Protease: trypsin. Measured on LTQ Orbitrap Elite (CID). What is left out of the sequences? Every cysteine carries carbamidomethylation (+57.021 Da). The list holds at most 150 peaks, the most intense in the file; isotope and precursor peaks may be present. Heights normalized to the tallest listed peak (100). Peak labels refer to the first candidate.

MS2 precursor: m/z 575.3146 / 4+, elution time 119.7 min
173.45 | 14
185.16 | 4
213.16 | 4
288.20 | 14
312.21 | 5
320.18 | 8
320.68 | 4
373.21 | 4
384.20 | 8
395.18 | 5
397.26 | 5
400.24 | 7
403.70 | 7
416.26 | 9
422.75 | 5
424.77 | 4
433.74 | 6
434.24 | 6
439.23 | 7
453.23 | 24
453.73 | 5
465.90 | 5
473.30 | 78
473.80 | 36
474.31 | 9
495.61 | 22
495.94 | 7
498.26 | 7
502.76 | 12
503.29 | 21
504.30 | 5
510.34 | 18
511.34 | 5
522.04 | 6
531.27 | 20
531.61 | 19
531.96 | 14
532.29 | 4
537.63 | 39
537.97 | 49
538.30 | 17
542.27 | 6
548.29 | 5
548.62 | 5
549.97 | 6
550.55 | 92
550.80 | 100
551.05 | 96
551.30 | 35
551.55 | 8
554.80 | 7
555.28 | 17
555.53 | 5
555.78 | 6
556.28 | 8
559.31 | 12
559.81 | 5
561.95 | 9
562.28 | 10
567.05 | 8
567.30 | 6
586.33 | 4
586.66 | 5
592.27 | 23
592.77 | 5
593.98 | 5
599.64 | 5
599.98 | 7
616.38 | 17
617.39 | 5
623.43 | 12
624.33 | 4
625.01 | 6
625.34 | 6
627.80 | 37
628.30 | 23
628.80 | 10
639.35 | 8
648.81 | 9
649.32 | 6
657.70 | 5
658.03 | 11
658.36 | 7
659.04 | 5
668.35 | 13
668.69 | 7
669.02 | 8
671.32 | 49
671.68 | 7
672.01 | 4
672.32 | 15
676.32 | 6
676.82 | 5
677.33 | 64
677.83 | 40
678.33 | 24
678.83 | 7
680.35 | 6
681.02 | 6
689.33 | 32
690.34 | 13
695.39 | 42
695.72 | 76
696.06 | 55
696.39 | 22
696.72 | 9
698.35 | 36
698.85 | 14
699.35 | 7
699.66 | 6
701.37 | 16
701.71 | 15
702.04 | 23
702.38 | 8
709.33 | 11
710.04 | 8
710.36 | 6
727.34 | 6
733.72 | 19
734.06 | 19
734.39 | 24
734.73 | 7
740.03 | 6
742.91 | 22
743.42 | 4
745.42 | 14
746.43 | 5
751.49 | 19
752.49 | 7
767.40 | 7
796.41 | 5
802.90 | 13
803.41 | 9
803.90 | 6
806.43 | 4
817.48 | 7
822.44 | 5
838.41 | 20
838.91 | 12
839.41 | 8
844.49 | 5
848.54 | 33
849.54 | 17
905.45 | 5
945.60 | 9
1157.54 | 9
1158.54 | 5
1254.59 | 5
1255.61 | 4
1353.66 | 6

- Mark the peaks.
  - 397.26: y3 +HLK
- 510.34: y4 +L
- 623.43: y5 +L
- 312.21: y5²⁺
- 751.49: y7 +GA
- 848.54: y8 +P
- 424.77: y8²⁺
- 945.60: y9 +P
- 473.30: y9²⁺
- 586.33: y15³⁺
- 668.35: y17³⁺ +MD
- 701.37: y18³⁺ +V
- 733.72: y19³⁺ +P
- 550.55: y19⁴⁺
- 542.27: b5
- 1254.59: b10
- 627.80: b10²⁺
- 1353.66: b11 +V
- 677.33: b11²⁺
- 802.90: b14²⁺ +PPG
- 838.41: b15²⁺ +A
- 680.35: b18³⁺ +LLH
- 416.26: y8-NH3²⁺
- 473.80: y9²⁺+i
- 474.31: y9²⁺+2i
- 511.34: y4+i
- 550.80: y19⁴⁺+i
- 551.05: y19⁴⁺+2i
- 551.30: y19⁴⁺+3i
- 586.66: y15³⁺+i
- 628.30: b10²⁺+i
- 628.80: b10²⁺+2i
- 668.69: y17³⁺+i
- 677.83: b11²⁺+i
- 678.33: b11²⁺+2i
- 678.83: b11²⁺+3i
- 701.71: y18³⁺+i
- 702.04: y18³⁺+2i
- 702.38: y18³⁺+3i
- 734.06: y19³⁺+i
- 734.39: y19³⁺+2i
- 734.73: y19³⁺+3i
- 752.49: y7+i
- 803.41: b14²⁺+i
- 838.91: b15²⁺+i
- 839.41: b15²⁺+2i
- 849.54: y8+i

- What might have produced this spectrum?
  1. VPVMDTYRYEVPPGALLHLK: near certain